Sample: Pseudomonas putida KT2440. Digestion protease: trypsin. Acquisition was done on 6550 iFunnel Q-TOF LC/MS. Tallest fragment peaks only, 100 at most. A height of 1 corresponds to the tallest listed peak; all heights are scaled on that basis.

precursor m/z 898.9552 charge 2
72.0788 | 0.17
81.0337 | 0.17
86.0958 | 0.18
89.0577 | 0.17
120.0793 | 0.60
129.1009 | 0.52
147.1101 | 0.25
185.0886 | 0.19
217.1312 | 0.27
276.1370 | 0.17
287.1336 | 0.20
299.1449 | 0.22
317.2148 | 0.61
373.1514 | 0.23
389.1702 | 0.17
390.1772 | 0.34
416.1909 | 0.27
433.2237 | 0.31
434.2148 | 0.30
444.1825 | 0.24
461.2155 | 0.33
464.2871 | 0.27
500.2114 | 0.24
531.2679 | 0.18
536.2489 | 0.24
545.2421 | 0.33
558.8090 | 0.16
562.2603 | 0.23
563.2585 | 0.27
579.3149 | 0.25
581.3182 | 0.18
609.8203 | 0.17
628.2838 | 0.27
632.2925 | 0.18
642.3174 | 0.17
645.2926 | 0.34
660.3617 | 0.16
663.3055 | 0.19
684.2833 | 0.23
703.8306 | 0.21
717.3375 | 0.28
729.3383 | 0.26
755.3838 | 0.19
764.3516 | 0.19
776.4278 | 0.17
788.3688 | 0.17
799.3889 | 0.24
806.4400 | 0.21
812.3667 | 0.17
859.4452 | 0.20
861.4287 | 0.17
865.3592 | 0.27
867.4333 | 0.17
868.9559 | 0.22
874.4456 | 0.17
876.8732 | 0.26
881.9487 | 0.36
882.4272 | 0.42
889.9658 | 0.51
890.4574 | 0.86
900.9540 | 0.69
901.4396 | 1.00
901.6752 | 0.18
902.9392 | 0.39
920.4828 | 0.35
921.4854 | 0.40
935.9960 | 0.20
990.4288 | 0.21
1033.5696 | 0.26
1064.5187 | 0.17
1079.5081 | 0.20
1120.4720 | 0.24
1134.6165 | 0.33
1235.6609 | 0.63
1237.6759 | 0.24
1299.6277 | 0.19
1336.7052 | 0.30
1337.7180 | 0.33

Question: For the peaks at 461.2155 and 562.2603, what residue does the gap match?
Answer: Spacing 101.0448 -> threonine (T), residue mass 101.0477.

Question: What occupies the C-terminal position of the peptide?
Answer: Lysine, K.

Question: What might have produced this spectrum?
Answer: AGFNATTTLNLNDFGIK
Match confidence: 0.99

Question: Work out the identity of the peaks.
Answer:
147.1101 y1
317.2148 y3
464.2871 y4
579.3149 y5
806.4400 y7
920.4828 y8
1033.5696 y9
1134.6165 y10
1235.6609 y11
1336.7052 y12
276.1370 b3
390.1772 b4
461.2155 b5
562.2603 b6
663.3055 b7
764.3516 b8
129.1009 y1-H2O
558.8090 y10-H2O^2
609.8203 y11-NH3^2
373.1514 b4-NH3
444.1825 b5-NH3
545.2421 b6-NH3
645.2926 b7-H2O
859.4452 b9-H2O
889.9658 prec-H2O^2
890.4574 prec-NH3^2
287.1336 int NAT
86.0958 imm(L/I)
120.0793 imm(F)
921.4854 y8 13C
1337.7180 y12 13C

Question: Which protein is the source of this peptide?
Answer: UPF0312 protein PP_4981 (PP_4981, Q88D47), residues 155 to 171.

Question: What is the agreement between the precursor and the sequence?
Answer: Error in ppm: -8.1 (calculated m/z 898.9625).

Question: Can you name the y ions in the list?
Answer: y1, y3, y4, y5, y7, y8, y9, y10, y11 and y12.